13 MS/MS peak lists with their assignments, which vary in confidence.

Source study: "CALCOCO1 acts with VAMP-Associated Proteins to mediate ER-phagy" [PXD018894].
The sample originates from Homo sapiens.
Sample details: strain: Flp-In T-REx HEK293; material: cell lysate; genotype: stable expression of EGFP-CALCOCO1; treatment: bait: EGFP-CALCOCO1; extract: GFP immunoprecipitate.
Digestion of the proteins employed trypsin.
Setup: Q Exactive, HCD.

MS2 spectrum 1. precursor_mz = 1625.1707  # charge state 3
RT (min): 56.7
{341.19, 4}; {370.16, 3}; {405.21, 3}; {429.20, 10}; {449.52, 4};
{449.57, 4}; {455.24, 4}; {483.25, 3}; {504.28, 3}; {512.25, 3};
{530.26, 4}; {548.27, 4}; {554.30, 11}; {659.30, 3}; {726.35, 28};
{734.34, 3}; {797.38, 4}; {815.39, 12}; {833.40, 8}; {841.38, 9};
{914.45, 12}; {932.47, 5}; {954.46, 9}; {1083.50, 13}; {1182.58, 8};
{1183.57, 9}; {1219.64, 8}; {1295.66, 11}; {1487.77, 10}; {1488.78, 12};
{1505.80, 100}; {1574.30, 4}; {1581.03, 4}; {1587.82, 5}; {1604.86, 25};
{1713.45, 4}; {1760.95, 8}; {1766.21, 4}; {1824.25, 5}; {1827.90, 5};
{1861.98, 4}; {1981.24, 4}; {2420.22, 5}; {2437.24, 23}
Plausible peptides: not identified

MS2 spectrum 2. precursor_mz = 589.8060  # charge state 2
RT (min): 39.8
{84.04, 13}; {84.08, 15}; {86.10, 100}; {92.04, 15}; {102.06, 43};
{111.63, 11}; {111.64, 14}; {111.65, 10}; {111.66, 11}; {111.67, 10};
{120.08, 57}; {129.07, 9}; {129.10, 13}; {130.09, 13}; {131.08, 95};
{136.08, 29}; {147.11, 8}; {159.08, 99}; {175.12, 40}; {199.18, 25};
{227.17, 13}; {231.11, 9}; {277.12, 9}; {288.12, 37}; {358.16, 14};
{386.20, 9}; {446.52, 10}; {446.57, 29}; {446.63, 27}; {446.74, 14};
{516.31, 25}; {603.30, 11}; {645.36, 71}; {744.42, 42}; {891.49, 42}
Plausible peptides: no peptide assigned

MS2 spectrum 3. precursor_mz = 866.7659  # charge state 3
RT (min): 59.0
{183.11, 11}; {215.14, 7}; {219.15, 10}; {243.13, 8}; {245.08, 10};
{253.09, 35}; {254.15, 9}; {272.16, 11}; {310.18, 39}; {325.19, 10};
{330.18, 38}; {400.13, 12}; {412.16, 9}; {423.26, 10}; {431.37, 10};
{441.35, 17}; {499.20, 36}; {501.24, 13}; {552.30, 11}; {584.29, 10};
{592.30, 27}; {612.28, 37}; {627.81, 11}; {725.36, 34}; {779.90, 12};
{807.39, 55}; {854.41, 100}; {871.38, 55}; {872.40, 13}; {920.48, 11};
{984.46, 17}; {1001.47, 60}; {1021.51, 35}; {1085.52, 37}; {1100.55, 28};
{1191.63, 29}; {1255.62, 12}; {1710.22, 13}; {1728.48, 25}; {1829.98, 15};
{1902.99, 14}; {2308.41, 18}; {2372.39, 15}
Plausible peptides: unidentified

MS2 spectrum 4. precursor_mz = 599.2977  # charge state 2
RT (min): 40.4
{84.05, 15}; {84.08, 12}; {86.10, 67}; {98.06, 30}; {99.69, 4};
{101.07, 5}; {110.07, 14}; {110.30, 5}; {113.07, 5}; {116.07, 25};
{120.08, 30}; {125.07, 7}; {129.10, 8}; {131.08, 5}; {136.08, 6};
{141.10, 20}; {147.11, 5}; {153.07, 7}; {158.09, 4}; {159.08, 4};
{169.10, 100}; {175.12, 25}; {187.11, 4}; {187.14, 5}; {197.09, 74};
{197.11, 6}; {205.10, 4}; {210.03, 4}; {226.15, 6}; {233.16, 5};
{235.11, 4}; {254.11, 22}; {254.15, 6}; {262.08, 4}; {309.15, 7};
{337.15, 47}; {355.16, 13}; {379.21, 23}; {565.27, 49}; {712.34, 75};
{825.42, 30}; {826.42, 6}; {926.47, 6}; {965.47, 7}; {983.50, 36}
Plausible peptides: not identified

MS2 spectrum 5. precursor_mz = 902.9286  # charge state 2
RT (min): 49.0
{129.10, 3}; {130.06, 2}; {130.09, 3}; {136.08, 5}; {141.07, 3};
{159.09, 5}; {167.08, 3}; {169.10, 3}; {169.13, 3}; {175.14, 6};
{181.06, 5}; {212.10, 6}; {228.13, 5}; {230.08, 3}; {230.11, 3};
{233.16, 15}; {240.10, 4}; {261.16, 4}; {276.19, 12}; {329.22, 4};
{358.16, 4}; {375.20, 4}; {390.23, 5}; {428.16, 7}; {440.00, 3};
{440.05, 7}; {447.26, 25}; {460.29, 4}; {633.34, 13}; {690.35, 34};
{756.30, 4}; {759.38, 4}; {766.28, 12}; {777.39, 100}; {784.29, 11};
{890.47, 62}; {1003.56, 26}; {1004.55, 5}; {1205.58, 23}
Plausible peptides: unassigned

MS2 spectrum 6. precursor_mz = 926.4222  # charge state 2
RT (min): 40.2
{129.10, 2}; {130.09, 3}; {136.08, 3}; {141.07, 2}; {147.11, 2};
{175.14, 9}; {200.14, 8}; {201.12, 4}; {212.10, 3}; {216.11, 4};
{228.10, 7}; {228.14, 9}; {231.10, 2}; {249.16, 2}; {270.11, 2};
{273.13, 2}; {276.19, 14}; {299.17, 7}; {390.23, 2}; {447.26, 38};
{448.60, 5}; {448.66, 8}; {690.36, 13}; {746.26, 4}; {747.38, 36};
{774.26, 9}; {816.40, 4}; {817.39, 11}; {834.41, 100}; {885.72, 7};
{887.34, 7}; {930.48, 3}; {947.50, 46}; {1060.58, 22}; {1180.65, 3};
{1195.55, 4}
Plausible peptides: none found

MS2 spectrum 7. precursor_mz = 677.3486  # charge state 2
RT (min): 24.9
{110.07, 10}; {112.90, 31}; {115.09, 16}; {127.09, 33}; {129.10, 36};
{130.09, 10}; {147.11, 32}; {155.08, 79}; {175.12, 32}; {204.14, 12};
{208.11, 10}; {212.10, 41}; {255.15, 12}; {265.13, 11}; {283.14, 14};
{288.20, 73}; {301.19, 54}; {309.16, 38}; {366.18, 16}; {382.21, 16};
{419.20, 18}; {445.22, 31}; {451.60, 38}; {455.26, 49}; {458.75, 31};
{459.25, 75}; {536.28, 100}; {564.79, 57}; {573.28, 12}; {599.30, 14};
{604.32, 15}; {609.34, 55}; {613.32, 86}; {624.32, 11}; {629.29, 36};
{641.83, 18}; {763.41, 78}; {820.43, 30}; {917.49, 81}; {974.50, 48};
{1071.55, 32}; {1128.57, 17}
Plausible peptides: no reliable match

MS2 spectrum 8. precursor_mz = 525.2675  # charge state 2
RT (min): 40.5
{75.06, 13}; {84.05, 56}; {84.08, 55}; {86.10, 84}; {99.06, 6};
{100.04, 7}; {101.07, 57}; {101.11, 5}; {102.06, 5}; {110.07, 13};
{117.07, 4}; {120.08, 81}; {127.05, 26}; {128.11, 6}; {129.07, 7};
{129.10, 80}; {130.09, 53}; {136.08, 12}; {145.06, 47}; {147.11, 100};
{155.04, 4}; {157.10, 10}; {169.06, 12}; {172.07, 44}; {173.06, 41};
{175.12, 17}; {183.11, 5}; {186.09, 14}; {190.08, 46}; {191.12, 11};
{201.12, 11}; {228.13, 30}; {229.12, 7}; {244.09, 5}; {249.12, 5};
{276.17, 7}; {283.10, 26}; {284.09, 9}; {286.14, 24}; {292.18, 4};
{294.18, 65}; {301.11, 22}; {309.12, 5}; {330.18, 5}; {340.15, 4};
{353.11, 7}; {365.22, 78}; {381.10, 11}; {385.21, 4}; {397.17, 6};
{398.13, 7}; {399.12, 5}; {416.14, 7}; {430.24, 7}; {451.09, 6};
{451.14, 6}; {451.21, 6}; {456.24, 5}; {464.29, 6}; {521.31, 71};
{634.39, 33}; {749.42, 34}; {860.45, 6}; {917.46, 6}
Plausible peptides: unknown

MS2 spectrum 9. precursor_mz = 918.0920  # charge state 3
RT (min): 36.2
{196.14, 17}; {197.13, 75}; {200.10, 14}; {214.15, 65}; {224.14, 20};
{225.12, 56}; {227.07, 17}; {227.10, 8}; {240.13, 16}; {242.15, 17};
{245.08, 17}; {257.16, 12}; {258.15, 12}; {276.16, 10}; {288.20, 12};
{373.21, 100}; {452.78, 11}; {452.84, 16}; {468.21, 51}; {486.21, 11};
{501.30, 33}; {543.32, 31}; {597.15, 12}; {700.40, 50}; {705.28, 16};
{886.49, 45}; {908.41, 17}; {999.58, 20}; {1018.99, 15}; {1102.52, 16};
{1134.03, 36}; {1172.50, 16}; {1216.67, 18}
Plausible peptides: no peptide assigned

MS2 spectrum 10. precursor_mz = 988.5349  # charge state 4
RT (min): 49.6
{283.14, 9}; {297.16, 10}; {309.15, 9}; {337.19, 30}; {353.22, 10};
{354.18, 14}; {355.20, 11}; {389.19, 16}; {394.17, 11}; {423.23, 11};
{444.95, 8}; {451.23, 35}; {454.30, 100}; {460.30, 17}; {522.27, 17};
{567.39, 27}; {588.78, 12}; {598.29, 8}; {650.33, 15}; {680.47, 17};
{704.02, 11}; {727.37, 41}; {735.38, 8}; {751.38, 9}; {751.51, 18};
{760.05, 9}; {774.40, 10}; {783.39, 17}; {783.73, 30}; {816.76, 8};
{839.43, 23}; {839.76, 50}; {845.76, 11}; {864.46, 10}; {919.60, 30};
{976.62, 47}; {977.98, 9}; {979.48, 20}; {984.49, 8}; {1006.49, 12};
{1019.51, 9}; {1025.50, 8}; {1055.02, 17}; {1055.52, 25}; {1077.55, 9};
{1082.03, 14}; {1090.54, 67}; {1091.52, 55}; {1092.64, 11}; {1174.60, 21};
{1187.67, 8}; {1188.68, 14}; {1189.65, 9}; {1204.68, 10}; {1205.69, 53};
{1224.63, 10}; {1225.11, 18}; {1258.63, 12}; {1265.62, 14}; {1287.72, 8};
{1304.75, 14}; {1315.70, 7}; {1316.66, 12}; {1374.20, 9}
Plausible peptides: no confident match

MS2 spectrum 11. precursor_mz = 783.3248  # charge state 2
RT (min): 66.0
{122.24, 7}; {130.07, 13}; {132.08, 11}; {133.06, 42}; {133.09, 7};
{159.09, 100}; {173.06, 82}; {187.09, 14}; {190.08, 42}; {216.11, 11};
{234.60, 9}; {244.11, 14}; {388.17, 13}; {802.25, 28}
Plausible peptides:
* GDDDEESDEEAVKK	0.35
Annotation:
173.06: b2

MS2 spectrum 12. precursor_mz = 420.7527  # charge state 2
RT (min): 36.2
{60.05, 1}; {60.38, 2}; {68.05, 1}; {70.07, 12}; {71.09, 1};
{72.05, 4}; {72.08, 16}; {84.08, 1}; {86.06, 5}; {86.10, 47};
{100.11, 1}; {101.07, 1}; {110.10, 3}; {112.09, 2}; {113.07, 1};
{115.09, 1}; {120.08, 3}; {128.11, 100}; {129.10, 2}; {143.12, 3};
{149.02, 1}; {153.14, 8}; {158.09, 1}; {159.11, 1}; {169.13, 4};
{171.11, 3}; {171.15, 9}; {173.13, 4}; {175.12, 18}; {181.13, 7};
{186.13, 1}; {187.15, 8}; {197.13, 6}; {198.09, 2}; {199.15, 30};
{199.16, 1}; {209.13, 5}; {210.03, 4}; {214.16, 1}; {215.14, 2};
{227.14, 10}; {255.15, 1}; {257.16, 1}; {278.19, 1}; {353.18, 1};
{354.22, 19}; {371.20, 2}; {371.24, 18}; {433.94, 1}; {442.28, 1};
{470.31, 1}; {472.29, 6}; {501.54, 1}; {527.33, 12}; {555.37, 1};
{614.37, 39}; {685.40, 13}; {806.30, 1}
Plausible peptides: unidentified

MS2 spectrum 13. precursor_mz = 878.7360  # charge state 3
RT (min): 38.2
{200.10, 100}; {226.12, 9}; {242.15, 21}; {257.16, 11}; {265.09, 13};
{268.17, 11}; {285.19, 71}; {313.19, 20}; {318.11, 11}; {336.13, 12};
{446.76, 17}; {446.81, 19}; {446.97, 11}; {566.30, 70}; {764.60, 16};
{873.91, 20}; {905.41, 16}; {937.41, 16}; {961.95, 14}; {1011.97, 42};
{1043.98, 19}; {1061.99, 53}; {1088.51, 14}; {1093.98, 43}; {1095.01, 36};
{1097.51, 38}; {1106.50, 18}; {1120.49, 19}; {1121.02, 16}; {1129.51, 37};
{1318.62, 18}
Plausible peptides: unassigned